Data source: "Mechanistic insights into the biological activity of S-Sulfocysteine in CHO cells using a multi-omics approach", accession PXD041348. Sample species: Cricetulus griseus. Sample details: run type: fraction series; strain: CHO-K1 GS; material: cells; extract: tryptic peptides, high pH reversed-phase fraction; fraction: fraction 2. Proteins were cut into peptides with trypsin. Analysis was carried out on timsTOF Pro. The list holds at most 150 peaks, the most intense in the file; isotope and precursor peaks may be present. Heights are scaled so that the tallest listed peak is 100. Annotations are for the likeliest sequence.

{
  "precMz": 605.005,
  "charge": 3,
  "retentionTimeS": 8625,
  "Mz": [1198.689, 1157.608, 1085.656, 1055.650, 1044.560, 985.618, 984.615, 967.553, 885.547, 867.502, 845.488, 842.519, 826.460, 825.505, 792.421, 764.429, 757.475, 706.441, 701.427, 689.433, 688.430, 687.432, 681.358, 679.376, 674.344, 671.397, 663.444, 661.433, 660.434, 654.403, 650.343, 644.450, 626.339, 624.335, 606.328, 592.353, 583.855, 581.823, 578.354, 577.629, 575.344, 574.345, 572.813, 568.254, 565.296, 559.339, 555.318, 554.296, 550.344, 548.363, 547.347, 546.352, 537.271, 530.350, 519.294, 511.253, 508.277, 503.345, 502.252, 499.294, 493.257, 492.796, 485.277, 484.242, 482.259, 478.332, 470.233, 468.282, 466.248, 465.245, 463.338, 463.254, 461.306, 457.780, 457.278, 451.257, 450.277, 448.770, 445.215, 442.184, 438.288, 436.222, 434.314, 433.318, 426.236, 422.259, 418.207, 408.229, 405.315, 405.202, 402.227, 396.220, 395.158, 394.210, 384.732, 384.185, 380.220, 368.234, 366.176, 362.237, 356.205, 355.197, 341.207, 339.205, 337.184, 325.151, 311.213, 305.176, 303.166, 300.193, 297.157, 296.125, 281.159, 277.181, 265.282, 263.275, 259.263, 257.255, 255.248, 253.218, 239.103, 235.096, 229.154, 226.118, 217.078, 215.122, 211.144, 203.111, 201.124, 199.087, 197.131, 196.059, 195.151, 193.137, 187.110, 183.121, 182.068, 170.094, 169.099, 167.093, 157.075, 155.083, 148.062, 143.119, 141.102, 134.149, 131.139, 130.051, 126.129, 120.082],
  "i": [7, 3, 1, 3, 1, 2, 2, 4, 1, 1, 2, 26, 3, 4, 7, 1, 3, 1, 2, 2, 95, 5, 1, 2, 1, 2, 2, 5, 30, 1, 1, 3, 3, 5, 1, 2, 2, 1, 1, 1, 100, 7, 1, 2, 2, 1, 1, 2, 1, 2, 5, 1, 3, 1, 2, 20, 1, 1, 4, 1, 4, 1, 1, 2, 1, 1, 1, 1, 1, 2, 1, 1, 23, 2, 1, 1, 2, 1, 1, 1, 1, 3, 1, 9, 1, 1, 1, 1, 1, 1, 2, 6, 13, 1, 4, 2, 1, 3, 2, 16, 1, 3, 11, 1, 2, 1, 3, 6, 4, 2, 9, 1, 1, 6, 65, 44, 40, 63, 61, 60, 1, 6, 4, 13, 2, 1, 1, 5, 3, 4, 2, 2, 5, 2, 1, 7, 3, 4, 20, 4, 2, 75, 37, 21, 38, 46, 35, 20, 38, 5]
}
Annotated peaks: 148.062 y1, 235.096 y2, 405.202 y4, 502.252 y5, 362.237 b1, 461.306 b2, 575.344 b3, 688.430 b4, 842.519 b6, 1198.689 b10, 130.051 y1-H2O, 217.078 y2-H2O, 484.242 y5-H2O, 671.397 b4-NH3, 967.553 b8-NH3, 433.318 a2, 547.347 a3, 660.434 a4, 226.118 PGA internal, 297.157 PGAA internal, 339.205 LPGA internal, 355.197 PAVS internal, 511.253 PGAAVD internal, 126.129 reporter ion, 131.139 reporter ion, 134.149 reporter ion, 661.433 a4 iso1, 689.433 b4 iso1
Ranked matches:
* [TMTpro]-GVNLPGAAVDLPAVSE - secure
PTMs: a TMTpro tag on the N-terminus | Molecular formula: C74[13C]7H134N18[15N]2O26 | Calculated mass: 1811.9954 Da | Share of listed intensity explained: 43% | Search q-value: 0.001 | Neutral mass: 1811.993 Da | Cleavage: one end was not made by the enzyme | Order not shown by the fragments: P5-G6, A7-D10, A13-V14